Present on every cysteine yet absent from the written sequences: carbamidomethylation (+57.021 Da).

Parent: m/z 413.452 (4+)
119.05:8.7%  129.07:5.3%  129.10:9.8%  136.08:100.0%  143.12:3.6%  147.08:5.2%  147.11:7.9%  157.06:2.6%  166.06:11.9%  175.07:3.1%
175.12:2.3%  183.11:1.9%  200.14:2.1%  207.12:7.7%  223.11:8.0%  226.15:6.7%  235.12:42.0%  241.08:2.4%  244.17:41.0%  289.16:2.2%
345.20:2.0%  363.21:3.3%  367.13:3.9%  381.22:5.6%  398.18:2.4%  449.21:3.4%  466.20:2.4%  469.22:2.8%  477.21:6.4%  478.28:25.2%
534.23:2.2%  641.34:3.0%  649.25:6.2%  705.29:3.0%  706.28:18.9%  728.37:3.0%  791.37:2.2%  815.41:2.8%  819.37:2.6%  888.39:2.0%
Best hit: QEVHGN[Deamidated]GLSSYPHPK
Reliability: probable
Formula: C72H107N21O24
Monoisotopic mass: 1649.7798 Da
Matched intensity: 84%
Source protein: Pyruvate dehydrogenase E1 component (aceE, P0AFG9)
Taxon: Escherichia coli
Measured neutral mass: 1649.779 Da
Explained peaks: 147.11 -> y1, 244.17 -> y2, 381.22 -> y3, 478.28 -> y4, 641.34 -> y5, 728.37 -> y6, 815.41 -> y7, 129.10 -> y1-H2O, 226.15 -> y2-H2O, 363.21 -> y3-H2O, 241.08 -> b2-NH3, 477.21 -> b4-NH3, 534.23 -> b5-NH3, 649.25 -> b6-NH3, 705.29 -> b7-H2O, 706.28 -> b7-NH3, 819.37 -> b8-NH3, 147.08 -> int SS-CO, 157.06 -> int SS-H2O, 175.07 -> int SS, 207.12 -> int PH-CO, 235.12 -> int PH, 367.13 -> int HGN[Deamidated]G, 398.18 -> int YPH, 136.08 -> imm. Y

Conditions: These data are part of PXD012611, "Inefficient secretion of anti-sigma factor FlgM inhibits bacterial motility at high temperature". In terms of species, the sample is from Escherichia coli. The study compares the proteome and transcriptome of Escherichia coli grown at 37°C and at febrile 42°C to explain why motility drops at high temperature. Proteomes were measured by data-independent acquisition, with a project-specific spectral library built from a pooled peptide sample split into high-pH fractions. Conditions of this sample: run type: fraction series; material: cells; pool: peptides of all growth temperatures (37°C and 42°C); extract: high pH reversed-phase peptide fraction. Digestion was done with trypsin. Acquisition was done on Q Exactive.